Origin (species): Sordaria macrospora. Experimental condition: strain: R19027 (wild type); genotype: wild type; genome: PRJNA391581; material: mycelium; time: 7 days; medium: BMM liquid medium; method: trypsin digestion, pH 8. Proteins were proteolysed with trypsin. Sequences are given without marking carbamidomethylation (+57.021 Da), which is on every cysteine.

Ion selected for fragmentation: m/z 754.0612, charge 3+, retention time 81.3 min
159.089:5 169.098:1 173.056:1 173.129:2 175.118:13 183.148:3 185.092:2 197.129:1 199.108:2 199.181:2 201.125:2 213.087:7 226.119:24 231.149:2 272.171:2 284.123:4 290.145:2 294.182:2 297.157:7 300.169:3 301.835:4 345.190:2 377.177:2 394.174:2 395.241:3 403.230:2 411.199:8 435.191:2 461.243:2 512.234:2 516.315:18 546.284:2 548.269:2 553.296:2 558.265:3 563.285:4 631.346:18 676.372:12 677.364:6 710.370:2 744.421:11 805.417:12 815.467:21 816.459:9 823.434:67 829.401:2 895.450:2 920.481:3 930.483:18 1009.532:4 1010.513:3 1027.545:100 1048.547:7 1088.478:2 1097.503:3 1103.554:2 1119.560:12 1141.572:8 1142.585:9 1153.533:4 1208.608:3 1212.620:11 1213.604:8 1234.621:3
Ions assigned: y9 = 1027.545, b7 = 823.434, int PQ = 226.119, y7 = 815.467, y5 = 631.346, y8 = 930.483, y4 = 516.315, y1 = 175.118, b6 = 676.372, b7-H2O = 805.417, y6 = 744.421, y11 = 1212.620, int PQAN = 411.199, y10 = 1141.572, int PQA = 297.157, b9 = 1048.547, int PD = 213.087, y9-H2O = 1009.532, int PDA = 284.123, b5 = 563.285, y9-NH3 = 1010.513, b8 = 920.481, y2 = 290.145, int PDALD = 512.234, y3 = 403.230, y13-H2O++ = 710.370, b2-NH3 = 199.108, int FQ(deam)AL = 461.243, int SFQ(deam)A = 435.191, b3-H2O = 345.190, int PD-CO = 185.092
Candidate: KSFQ(deam)ALFPQANPDALDLLDR
ID confidence: 0.95
Mods: deamidation on Q4
Formula: C102H158N26O32
Theoretical neutral mass: 2259.1535 Da
Precursor error: +3.6 ppm
Cleavages seen: 15 of 19
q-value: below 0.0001
From protein: Mitogen-activated protein kinase (mak1, A0A8S8ZXR9)
Protein positions: 274-293
Protein's organism: Sordaria macrospora
Measured neutral mass: 2259.162 Da
Stretches of unproven order: K1-A5